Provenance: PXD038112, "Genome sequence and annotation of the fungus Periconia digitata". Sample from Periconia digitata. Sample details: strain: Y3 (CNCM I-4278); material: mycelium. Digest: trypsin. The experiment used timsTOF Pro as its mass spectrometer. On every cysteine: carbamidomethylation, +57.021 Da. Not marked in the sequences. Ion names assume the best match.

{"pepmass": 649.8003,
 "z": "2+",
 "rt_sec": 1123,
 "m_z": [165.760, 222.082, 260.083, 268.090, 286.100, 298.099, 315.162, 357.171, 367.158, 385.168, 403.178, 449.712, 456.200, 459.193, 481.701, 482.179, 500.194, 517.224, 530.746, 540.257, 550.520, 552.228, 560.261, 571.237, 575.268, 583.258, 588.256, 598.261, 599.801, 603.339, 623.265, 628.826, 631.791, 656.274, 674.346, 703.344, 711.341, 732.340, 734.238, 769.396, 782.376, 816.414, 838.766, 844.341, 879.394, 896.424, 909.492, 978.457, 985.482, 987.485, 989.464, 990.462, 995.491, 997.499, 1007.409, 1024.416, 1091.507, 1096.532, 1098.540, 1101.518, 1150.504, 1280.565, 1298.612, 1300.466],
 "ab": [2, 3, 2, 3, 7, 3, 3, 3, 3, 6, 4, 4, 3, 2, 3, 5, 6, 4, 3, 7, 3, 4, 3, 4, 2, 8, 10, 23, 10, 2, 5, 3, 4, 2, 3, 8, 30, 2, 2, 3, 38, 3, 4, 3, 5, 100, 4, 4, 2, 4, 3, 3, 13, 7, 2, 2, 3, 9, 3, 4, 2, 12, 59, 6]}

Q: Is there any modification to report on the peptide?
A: None.

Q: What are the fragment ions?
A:
| m/z | ion |
|---|---|
| 598.26 | y5 |
| 711.34 | y6 +I |
| 782.38 | y7 +A |
| 896.42 | y8 +N |
| 995.49 | y9 +V |
| 1096.53 | y10 +T |
| 403.18 | b4 |
| 517.22 | b5 +N |
| 588.26 | b6 +A |
| 1024.42 | b9 +ICY |
| 879.39 | y8-17 |
| 978.46 | y9-17 |
| 540.26 | y10-17^2+ |
| 286.10 | b3-18 |
| 385.17 | b4-18 |
| 500.19 | b5-17 |
| 571.24 | b6-17 |
| 844.34 | b8-17 |
| 1007.41 | b9-17 |
| 560.26 | a6 |
| 315.16 | int(TVN) |

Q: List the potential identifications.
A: DSTVNAICYGAK
Conf.: 0.99

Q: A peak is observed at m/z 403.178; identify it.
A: The peak at m/z 403.178 belongs to b4, i.e. the first 4 residues (DSTV), charge 1+.

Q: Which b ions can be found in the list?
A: b4, b5, b6 and b9.